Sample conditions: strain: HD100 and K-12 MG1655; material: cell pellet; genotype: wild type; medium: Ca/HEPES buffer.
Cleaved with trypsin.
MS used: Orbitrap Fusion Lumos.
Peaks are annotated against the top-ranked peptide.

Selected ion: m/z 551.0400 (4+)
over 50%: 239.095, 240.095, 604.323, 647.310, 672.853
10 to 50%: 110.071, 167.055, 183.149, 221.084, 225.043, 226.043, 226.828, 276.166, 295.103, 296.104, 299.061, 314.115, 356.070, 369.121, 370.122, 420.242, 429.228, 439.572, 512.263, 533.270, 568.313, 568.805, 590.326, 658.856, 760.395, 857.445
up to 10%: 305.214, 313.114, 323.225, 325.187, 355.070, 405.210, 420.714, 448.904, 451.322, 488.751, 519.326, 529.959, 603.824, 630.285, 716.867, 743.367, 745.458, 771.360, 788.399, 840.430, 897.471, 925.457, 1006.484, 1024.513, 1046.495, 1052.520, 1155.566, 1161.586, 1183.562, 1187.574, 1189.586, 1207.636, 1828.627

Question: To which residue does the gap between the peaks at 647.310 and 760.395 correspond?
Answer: The difference is 113.085, which corresponds to leucine or isoleucine (L/I), residue mass 113.084.

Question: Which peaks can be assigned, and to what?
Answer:
  276.166 y2 +TR
  405.210 y3 +E
  533.270 y4 +Q
  647.310 y5 +N
  760.395 y6 +L
  857.445 y7 +P
  429.228 y7^2
  420.242 b1 +[+304.2071]-D
  512.263 b6^2
  568.805 b7^2 +I
  1207.636 b8 +A
  604.323 b8^2
  672.853 b9^2 +H
  448.904 b9^3
  630.285 y5-17
  743.367 y6-17
  420.714 y7-17^2
  488.751 y8-18^2
  716.867 y12-17^2
  1006.484 b6-17
  325.187 PLN internal
  110.071 imm(H)
  305.214 tag ion

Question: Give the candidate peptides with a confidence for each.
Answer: [+304.2071]-DGQFRDIAHPLNQETR
Confidence: secure

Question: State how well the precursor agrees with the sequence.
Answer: The theoretical m/z is 551.0400, which gives an error of 0.0 ppm.

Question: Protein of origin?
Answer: Putative septation protein SpoVG (spoVG, Q6MJH6), residues 53 to 68.